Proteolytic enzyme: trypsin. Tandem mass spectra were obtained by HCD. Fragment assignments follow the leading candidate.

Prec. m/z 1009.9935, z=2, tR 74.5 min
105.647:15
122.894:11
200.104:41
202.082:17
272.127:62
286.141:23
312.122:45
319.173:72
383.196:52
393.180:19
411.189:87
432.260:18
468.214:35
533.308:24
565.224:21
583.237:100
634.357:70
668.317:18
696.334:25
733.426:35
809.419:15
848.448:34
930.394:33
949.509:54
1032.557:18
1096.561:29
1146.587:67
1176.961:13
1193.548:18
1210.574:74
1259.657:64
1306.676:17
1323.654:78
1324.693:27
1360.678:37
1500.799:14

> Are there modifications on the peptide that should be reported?
Yep: cyclisation to pyroglutamate on the N-terminus and oxidation on M10.

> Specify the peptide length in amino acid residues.
19 residues in total.

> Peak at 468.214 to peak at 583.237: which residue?
They sit 115.023 apart, and that matches aspartate (D) (residue mass 115.027).

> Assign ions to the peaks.
319.173,y3
432.260,y4
533.308,y5
634.357,y6
733.426,y7
848.448,y8
949.509,y9
1210.574,y11
1323.654,y12
312.122,b3
411.189,b4
468.214,b5
583.237,b6
696.334,b7
809.419,b8
1146.587,y11-CH4SO
1193.548,y11-NH3
393.180,b4-H2O
565.224,b6-H2O
383.196,a4
272.127,int. VGD
286.141,int. EVG

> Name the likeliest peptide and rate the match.
#1 [-17.0265]-QAEVGDILNM[+15.9949]TDVTTLGSR - secure

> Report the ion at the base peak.
Peak m/z 583.237 -> b6: the first 6 residues (QAEVGD), charge 1+.

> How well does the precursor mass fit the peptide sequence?
Compared with the calculated m/z (1009.9886), the error amounts to +4.9 ppm.